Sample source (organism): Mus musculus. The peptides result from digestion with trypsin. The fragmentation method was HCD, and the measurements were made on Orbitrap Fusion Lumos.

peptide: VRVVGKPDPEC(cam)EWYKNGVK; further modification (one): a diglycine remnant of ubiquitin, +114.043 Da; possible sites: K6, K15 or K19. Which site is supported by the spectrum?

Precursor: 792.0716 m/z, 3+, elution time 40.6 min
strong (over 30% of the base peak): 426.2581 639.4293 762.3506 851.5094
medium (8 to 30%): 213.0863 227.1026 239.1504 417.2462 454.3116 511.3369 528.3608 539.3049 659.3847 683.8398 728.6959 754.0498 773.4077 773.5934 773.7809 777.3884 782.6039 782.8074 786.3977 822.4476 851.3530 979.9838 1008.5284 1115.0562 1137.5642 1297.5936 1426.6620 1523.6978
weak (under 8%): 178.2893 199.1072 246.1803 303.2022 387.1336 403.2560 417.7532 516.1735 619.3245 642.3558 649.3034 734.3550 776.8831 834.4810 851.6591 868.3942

Ion(s) y2 at 246.1803 and y3 at 303.2022: match for K15, no match for K19. Ion evidence (b8^2 at 426.2581, y11^2 at 762.3506 and b8 at 851.5094) fits K15, not K6. The modified site is K15, giving VRVVGKPDPEC(cam)EWYK(gg)NGVK.

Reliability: 99%
Interpreted peaks:
mz,ion
246.18,y2
303.20,y3
417.25,y4
659.38,y5
822.45,y6
1008.53,y7
1137.56,y8
1297.59,y9
649.30,y9^2
1523.70,y11
762.35,y11^2
868.39,y13^2
454.31,b4
511.34,b5
639.43,b6
851.51,b8
426.26,b8^2
539.30,b10^2
619.32,b11^2
683.84,b12^2
776.88,b13^2
642.36,y5-NH3
239.15,b2-NH3
834.48,b8-NH3
786.40,p-NH3^3
199.11,internal PE-CO
213.09,internal PD
227.10,internal PE
387.13,internal PEC(cam)
516.17,internal PEC(cam)E
777.39,b13^2 iso1